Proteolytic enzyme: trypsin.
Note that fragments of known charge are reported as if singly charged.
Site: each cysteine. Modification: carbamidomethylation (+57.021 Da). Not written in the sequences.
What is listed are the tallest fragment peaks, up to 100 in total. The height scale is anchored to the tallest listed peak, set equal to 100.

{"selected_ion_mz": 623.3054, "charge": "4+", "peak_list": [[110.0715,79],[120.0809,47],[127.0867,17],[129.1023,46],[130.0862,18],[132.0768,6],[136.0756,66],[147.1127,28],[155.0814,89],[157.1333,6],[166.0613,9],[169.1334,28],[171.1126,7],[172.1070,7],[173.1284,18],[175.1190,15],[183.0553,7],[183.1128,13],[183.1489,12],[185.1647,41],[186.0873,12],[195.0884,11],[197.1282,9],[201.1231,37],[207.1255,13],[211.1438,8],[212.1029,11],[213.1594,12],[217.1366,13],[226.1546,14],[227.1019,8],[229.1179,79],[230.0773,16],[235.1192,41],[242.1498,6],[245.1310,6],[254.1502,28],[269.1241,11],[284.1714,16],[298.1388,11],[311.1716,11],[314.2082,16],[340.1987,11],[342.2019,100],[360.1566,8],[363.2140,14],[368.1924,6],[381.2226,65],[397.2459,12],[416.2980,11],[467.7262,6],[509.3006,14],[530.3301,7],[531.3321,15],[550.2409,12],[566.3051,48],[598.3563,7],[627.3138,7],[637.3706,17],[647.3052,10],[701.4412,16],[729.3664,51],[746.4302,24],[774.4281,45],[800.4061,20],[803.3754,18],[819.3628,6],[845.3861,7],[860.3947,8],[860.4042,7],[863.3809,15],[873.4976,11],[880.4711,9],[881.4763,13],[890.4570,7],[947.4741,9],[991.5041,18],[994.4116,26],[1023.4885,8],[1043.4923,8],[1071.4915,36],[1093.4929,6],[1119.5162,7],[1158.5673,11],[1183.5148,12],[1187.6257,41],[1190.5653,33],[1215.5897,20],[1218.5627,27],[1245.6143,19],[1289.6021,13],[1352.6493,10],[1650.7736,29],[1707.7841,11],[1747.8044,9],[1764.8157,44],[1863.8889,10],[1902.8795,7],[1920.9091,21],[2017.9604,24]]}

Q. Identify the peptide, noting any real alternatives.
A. LDLMPGVGGPGSGHGPNFAYGGAPHK
How sure: confident
Competing matches: none

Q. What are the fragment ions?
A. 110.0715 [imm. H]; 120.0809 [imm. F]; 127.0867 [int(PG-CO)]; 129.1023 [y1-H2O]; 130.0862 [y1-NH3]; 136.0756 [imm. Y]; 147.1127 [y1]; 155.0814 [int(PG)]; 186.0873 [int(GGA)]; 195.0884 [int(GH)]; 201.1231 [a2]; 207.1255 [int(PH-CO)]; 212.1029 [int(PN)]; 217.1366 [int(LM-CO)]; 229.1179 [b2]; 235.1192 [int(PH)]; 245.1310 [int(LM)]; 254.1502 [int(PGV)]; 269.1241 [int(GPN)]; 284.1714 [y2]; 311.1716 [int(PGVG)]; 314.2082 [a3]; 342.2019 [b3]; 360.1566 [int(DLM)]; 363.2140 [y3-H2O]; 368.1924 [int(PGVGG)]; 381.2226 [y3]; 566.3051 [y6]; 627.3138 [b6]; 729.3664 [y7]; 800.4061 [y8]; 947.4741 [y9]; 1158.5673 [y11]; 1215.5897 [y12]; 1352.6493 [y13]; 1650.7736 [y17]; 1707.7841 [y18]; 1747.8044 [y19-NH3]; 1764.8157 [y19]; 1863.8889 [y20]; 1920.9091 [y21]; 2017.9604 [y22]